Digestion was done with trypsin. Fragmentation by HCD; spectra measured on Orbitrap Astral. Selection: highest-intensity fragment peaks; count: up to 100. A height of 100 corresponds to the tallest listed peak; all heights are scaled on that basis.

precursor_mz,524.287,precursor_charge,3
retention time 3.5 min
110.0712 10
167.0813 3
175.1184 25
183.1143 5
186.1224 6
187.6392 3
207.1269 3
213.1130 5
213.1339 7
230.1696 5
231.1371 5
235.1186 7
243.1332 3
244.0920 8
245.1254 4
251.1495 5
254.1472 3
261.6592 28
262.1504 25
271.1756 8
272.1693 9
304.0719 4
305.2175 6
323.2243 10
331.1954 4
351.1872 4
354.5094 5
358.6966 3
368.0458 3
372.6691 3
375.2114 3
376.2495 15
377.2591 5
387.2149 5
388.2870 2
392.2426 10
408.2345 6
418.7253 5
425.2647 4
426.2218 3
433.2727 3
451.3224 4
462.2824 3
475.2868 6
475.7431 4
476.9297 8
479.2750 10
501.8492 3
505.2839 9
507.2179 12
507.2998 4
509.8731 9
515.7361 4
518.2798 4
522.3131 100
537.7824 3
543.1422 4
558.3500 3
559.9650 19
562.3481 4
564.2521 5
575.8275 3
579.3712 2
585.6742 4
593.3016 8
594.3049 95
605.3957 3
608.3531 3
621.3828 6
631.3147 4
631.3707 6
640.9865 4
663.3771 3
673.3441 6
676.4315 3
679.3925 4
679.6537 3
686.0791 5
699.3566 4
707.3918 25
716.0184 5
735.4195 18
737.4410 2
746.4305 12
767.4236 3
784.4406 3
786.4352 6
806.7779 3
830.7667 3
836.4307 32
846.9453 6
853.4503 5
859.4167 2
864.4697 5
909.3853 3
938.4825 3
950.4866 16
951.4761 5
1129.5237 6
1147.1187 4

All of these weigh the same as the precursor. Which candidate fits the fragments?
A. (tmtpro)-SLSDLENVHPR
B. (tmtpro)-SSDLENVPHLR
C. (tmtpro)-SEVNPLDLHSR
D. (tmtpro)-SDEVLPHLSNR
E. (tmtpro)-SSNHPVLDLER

(B)

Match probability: 0.99
Matched peaks: y4 522.3131, b3 594.3049, b5 836.4307, y4(2+) 261.6592, y1 175.1184, b4 707.3918, y6 735.4195, b6 950.4866, Imm-H 110.0712, b2 479.2750, b1 392.2426, y4-NH3 505.2839, internal EN 244.0920, y2-NH3 271.1756, internal PH 235.1186, y3(2+) 213.1339, y3-NH3 408.2345, y5 621.3828, y7 864.4697, internal HL 251.1495, p-H2O(3+) 518.2798, y3 425.2647, a4 679.3925, internal LE 243.1332, y9-H2O(2+) 537.7824